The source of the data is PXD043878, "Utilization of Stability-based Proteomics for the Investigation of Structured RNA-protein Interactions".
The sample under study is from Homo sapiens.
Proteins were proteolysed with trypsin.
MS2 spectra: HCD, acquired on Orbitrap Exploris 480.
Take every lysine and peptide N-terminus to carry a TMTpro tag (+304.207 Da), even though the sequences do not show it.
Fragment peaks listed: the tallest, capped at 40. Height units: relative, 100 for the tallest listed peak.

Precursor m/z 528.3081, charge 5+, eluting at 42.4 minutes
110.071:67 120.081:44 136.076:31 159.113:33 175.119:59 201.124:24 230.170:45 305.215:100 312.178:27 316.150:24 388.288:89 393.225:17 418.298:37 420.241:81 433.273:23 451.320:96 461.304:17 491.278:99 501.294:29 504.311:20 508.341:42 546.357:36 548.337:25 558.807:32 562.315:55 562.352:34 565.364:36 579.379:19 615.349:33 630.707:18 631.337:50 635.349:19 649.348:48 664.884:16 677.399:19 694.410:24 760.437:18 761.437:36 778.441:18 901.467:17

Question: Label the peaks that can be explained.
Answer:
imm. H 110.071
y1 175.119
intact tag 305.215
y2 312.178
internal SVE 316.150
b1 420.241
b2 491.278
y5++ 501.294
y6++ 558.807
b3 562.315
y7++ 615.349
y10+++ 630.707
b4-H2O 631.337
b4 649.348
y8++ 664.884

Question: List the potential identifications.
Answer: DAASVEKVLDQKEHR (0.99)